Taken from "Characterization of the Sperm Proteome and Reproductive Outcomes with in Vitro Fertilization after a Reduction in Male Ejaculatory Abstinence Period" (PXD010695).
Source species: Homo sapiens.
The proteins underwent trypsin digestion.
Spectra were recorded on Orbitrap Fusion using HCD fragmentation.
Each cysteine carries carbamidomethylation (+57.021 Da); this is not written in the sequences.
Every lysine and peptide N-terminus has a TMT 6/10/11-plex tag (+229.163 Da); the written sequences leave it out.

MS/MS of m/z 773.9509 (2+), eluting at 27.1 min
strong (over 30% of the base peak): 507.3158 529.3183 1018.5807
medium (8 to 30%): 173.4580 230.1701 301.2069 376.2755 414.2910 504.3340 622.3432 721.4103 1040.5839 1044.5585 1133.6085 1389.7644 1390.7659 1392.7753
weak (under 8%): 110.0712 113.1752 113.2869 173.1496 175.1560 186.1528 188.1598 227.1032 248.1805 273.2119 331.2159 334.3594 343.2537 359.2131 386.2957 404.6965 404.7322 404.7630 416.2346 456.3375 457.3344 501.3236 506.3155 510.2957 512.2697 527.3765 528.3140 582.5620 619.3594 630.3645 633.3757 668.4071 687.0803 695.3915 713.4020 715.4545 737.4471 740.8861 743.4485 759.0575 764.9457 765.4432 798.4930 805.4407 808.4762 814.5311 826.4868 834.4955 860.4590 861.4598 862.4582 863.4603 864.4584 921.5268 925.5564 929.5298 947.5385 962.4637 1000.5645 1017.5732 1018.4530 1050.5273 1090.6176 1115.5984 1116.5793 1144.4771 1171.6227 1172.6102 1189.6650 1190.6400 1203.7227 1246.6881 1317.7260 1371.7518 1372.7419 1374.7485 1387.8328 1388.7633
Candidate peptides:
  AIDPSLVDMK (prob. 0.99)
PTMs: only the fixed ones; Precursor error: +2.0 ppm; Share of listed intensity explained: 65%; Bond coverage: 9 of 9; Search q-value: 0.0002; Protein match: Calmin (CLMN, Q96JQ2); Measured neutral mass: 1545.887 Da; Order taken from the database: none
Fragment matches: tag ion at 230.1701 | a1 at 273.2119 | b1 at 301.2069 | y1 at 376.2755 | a2 at 386.2957 | b2 at 414.2910 | a3 at 501.3236 | y2 at 507.3158 | int. PSLVD at 512.2697 | b3 at 529.3183 | y3 at 622.3432 | b5-H2O at 695.3915 | b5 at 713.4020 | y4 at 721.4103 | precursor-H2O²⁺ at 764.9457 | precursor-NH3²⁺ at 765.4432 | a6 at 798.4930 | b6-H2O at 808.4762 | b6 at 826.4868 | y5 at 834.4955 | y6 at 921.5268 | b7 at 925.5564 | y7-H2O at 1000.5645 | y7 at 1018.5807 | b8 at 1040.5839 | y8-H2O at 1115.5984 | y8-NH3 at 1116.5793 | y8 at 1133.6085 | b9 at 1171.6227 | y9 at 1246.6881